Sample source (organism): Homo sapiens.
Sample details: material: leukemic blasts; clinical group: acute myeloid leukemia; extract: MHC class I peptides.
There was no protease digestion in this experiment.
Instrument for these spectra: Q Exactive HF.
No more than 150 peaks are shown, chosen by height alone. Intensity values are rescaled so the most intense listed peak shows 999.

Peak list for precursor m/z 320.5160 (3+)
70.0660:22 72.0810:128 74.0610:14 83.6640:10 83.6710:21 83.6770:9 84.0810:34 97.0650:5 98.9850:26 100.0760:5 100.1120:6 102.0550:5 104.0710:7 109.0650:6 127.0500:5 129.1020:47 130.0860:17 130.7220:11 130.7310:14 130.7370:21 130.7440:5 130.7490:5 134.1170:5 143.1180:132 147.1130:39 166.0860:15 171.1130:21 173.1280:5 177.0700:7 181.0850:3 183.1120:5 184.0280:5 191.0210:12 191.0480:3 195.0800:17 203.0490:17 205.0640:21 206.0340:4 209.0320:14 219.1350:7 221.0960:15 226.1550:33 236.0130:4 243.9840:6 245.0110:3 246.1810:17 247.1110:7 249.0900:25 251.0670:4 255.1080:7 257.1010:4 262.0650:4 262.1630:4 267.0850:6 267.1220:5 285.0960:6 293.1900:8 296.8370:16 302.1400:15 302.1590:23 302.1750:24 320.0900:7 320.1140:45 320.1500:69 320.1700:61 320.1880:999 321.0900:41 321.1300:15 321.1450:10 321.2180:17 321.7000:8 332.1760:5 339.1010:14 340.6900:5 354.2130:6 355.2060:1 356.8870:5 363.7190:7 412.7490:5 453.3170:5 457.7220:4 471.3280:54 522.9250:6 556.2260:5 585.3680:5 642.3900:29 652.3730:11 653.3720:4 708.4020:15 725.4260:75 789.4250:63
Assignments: 147.1130 (y1+ +K), 74.0610 (y1++), 246.1810 (y2+ +V), 471.3280 (y4+ +PK), 585.3680 (y5+ +N), 293.1900 (y5++), 642.3900 (y6+ +G), 789.4250 (y7+ +M[Oxidation]), 296.8370 (y8+++ +V), 171.1130 (b2+ +AV), 129.1020 (y1-H2O+), 130.0860 (y1-NH3+), 453.3170 (y4-H2O+), 725.4260 (y7-CH4SO+), 143.1180 (a2+), 177.0700 (int. M[Oxidation]G-CO), 205.0640 (int. M[Oxidation]G), 226.1550 (int. PK), 247.1110 (int. VM[Oxidation]), 70.0660 (Imm-P), 72.0810 (Imm-V), 84.0810 (Imm-K-NH3)
What it could be:
1. AVM[Oxidation]GNPKVK: 0.99
Chemical formula: C41H74N12O12S
Calculated mass: 958.5270 Da
Bonds covered: 7 of 8